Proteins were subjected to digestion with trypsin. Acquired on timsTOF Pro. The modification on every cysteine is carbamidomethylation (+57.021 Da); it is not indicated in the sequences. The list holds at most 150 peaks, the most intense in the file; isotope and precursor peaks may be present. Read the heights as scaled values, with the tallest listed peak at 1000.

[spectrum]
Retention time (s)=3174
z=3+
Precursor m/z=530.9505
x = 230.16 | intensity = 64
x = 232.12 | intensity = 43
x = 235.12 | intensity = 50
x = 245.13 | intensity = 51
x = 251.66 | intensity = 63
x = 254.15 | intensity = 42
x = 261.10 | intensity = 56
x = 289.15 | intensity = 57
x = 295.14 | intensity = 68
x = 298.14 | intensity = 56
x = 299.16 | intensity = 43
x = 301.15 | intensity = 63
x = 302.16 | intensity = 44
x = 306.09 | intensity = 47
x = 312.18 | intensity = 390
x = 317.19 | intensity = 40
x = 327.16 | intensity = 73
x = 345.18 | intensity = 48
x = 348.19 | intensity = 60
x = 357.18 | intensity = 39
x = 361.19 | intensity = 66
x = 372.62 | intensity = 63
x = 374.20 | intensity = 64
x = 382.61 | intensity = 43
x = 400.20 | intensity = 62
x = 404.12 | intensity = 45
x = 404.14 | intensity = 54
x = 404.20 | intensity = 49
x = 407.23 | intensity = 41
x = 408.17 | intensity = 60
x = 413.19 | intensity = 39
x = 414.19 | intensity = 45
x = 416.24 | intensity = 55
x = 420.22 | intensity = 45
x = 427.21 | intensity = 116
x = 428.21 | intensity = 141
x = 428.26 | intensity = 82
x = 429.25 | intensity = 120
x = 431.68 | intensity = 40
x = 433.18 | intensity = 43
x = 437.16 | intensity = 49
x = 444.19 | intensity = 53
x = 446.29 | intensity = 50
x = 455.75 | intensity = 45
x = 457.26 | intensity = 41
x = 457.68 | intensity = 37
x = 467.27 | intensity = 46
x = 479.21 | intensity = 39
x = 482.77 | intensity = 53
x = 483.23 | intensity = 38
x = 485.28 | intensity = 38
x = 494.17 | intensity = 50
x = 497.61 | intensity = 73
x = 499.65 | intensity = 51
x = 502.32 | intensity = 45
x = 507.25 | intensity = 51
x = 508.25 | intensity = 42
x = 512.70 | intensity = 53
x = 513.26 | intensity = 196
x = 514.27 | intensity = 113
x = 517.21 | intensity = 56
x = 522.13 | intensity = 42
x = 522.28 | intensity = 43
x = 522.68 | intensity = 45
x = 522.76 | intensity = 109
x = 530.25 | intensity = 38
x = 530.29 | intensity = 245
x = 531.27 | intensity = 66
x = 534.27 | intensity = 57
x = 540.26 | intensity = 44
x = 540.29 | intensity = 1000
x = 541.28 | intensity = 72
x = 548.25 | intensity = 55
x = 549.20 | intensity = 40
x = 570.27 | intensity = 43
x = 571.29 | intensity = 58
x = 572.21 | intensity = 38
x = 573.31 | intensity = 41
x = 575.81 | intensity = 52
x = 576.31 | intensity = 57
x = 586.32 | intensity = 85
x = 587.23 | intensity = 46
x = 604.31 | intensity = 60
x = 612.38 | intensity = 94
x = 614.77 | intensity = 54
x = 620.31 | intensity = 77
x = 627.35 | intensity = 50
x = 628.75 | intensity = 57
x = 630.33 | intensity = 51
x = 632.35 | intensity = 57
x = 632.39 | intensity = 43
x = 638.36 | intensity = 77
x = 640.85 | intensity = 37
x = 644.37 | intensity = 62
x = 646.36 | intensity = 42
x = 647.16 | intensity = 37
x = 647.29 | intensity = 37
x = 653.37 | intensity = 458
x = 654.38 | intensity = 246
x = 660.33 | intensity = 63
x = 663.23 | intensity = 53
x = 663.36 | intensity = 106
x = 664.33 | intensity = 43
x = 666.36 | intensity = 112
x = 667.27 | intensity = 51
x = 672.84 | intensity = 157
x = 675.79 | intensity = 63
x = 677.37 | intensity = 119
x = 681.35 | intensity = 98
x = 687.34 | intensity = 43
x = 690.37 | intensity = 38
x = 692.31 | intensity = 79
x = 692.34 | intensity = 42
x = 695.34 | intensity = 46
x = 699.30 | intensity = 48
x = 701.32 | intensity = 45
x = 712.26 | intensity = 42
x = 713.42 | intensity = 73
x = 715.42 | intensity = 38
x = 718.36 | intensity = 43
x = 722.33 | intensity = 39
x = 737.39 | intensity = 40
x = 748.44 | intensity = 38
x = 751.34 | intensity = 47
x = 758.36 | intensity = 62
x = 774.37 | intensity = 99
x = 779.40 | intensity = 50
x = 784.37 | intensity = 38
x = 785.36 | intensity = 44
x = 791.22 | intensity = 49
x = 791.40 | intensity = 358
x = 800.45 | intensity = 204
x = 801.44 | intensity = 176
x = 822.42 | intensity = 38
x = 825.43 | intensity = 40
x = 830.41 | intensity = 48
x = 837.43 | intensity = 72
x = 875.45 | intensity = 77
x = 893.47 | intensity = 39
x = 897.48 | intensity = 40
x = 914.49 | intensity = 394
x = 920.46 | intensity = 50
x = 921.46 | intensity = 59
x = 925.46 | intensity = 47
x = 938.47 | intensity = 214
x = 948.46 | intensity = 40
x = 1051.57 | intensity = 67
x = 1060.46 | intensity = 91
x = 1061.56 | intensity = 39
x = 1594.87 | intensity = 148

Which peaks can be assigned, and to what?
{"540.29": "y(4)", "653.37": "y(5)", "914.49": "y(7)", "312.18": "y(2)", "791.40": "b(7)", "654.38": "y(5) iso1", "938.47": "b(8)", "800.45": "y(6)", "513.26": "b(5)-NH3", "672.84": "y(11)-NH3++", "429.25": "KSNV internal", "677.37": "b(6)", "427.21": "y(3)", "514.27": "b(5)-NH3 iso1", "522.76": "y(8)-NH3++", "774.37": "b(7)-NH3", "681.35": "y(11)++", "1051.57": "b(9)", "230.16": "b(2)", "301.15": "SNV internal", "660.33": "b(6)-NH3", "921.46": "b(8)-NH3", "920.46": "b(8)-H2O", "414.19": "b(4)-NH3", "522.28": "y(4)-H2O", "1061.56": "y(8)"}

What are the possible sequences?
TKSNVFNFLLDHR (0.99)